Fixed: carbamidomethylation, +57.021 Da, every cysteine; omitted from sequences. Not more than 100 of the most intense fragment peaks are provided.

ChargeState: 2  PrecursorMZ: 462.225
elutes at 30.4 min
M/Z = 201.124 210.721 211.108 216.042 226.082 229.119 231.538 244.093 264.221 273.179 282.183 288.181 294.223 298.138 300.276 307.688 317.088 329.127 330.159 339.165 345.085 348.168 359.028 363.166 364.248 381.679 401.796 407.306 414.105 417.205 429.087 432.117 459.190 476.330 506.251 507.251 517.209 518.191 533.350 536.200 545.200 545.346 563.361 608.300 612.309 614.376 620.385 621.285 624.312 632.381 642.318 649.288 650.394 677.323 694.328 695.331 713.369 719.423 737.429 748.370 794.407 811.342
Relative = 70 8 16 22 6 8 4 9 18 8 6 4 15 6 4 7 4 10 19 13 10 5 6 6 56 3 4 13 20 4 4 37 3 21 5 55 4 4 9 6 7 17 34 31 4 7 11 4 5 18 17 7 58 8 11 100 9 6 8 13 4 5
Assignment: EVSTY[Phospho]IK[Label:2H(4)] (99%)
Calculated monoisotopic mass: 922.4351 Da; Backbone bonds with an ion: 5 of 6; Neutral mass: 922.435 Da
Peaks accounted for: 264.221 y(2)+, 507.251 y(3)+, 608.300 y(4)+, 695.331 y(5)+, 348.168 y(5)++, 794.407 y(6)+, 229.119 b(2)+, 417.205 b(4)+, 677.323 y(5)-H2O+, 339.165 y(5)-H2O++, 211.108 b(2)-H2O+, 298.138 b(3)-H2O+, 201.124 a(2)+, 414.105 int. STY[Phospho]-H2O, 432.117 int. STY[Phospho], 545.200 int. STY[Phospho]I, 216.042 immonium Y(ph)

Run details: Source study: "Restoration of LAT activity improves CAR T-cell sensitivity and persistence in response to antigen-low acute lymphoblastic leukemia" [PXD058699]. Species sampled: Homo sapiens. Conditions of this sample: strain: Jurkat (CD22BBz CAR clone) co-incubated with NALM6; material: cells; time: 15 min co-incubation; extract: phosphopeptides (TiO2 and Fe-NTA enrichment); fraction: high pH fraction 5. The peptides come from proteins digested with trypsin. MS instrument: Q Exactive HF-X | fragmentation: HCD.